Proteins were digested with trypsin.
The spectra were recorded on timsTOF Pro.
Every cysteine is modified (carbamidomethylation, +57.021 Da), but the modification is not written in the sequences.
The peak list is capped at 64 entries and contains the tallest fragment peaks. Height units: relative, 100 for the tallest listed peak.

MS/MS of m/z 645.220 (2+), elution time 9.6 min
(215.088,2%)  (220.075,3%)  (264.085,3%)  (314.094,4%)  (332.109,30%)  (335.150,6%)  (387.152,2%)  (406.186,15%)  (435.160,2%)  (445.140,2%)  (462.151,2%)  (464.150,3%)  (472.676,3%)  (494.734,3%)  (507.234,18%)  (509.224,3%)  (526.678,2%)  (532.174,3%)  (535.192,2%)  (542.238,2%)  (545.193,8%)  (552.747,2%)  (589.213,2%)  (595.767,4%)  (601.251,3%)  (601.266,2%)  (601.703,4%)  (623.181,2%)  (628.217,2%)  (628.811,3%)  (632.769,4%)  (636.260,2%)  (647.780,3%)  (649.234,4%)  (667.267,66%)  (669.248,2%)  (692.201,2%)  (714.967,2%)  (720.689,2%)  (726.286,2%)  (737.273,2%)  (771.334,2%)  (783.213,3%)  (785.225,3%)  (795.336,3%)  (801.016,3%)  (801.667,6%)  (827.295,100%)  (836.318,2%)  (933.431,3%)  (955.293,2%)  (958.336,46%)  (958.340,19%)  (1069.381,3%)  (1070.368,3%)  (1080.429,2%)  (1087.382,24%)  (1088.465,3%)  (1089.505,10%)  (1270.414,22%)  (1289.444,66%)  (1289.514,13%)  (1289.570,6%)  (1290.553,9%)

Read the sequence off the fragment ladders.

The neutral mass is 1288.425 Da for the 2+ precursor at m/z 645.220.

y series, reading in from the C-terminus, initial value water plus a proton (19.018):
y2 335.150: +316.132 = a gap that fits C(+57.02) + R (order open)
y3 406.186: +71.036 = A
y4 507.234: +101.048 = T
y5 667.267: +160.033 = C(+57.02)
y6 827.295: +160.028 = C(+57.02)
y7 958.336: +131.041 = M
y8 1087.382: +129.046 = E
End of the y ladder to MH+: 202.05 = a gap that fits D + S (order open)

b ions, from the N-terminus, starting at a proton (1.007):
b? 332.109: +331.102 = a gap of unknown composition
b? 623.181: +291.072 = a gap that fits C(+57.02) + M (order open)
b? 783.213: +160.032 = C(+57.02)
b? 955.293: +172.080 = a gap that fits A + T (order open)
From: last b ion; to: whole peptide (MH+ - H2O); difference: 316.13 = a gap that fits C(+57.02) + R (order open)

That gives (202.05 Da)EMCCTA(316.132 Da); these steps do not settle the rest.

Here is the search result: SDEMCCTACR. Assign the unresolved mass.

202.05 = SD (calculated 202.059)
316.132 = C[Carbamidomethyl]R (calculated 316.132)
The peptide's calculated mass is 1288.430 Da.

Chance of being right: 99%
Annotated peaks: y6 at 827.295, y5 at 667.267, precursor at 1289.444, y7 at 958.336, b3 at 332.109, y8 at 1087.382, y4 at 507.234, y3 at 406.186, y2 at 335.150, b3-H2O at 314.094, y9++ at 601.703, y8-H2O at 1069.381, y8-NH3 at 1070.368, b6 at 783.213, b5 at 623.181, b4-H2O at 445.140, y8-H2O++ at 535.192, b8 at 955.293